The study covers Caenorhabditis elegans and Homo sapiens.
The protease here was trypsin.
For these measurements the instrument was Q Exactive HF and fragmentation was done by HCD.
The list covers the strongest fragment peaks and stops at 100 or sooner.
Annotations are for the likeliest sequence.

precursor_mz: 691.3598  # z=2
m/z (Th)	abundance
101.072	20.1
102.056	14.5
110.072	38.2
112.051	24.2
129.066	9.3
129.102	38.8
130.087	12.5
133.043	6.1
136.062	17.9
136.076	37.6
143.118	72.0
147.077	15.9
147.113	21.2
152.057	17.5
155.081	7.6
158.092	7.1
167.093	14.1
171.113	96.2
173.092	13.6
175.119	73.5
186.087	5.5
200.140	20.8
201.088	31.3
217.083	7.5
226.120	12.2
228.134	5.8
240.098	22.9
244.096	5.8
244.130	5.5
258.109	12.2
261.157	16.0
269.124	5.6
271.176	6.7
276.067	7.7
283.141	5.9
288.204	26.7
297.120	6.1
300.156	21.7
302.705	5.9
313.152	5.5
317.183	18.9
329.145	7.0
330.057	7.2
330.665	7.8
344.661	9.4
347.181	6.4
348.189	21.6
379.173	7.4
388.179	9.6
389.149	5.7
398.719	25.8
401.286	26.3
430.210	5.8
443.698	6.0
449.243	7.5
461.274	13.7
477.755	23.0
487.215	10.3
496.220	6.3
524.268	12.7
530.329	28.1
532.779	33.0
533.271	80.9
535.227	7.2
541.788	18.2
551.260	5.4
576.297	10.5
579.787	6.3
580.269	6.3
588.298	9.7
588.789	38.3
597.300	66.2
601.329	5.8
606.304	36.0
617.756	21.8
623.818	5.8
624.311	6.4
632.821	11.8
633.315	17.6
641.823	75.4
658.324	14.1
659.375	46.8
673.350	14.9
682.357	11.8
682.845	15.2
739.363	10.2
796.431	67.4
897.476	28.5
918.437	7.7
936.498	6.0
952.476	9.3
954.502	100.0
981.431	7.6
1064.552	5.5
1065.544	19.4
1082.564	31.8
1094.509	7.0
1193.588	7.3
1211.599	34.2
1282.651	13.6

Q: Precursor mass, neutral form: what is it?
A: 1380.705 Da, from (m/z − 1.00728) × 2.

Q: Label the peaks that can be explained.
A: 101.072 [Imm-Q] | 102.056 [Imm-E] | 110.072 [Imm-H] | 143.118 [a2] | 158.092 [y1-NH3] | 171.113 [b2] | 173.092 [internal AE-CO] | 175.119 [y1] | 186.087 [internal QG] | 201.088 [internal AE] | 240.098 [internal EQ-H2O] | 258.109 [internal EQ] | 271.176 [y2-NH3] | 288.204 [y2] | 300.156 [b3] | 329.145 [internal AEQ] | 398.719 [y6^2+] | 401.286 [y3] | 449.243 [y7^2+] | 477.755 [y8^2+] | 530.329 [y4] | 532.779 [y9-H2O^2+] | 533.271 [y9-NH3^2+] | 541.788 [y9^2+] | 597.300 [y10-H2O^2+] | 606.304 [y10^2+] | 632.821 [y11-H2O^2+] | 633.315 [y11-NH3^2+] | 641.823 [y11^2+] | 659.375 [y5] | 682.357 [precursor-H2O^2+] | 682.845 [precursor-NH3^2+] | 796.431 [y6] | 897.476 [y7] | 936.498 [y8-H2O] | 954.502 [y8] | 981.431 [b9] | 1064.552 [y9-H2O] | 1065.544 [y9-NH3] | 1082.564 [y9] | 1094.509 [b10] | 1193.588 [y10-H2O] | 1211.599 [y10] | 1282.651 [y11]

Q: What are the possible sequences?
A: VAEQGTHEELLR (confidence 99%)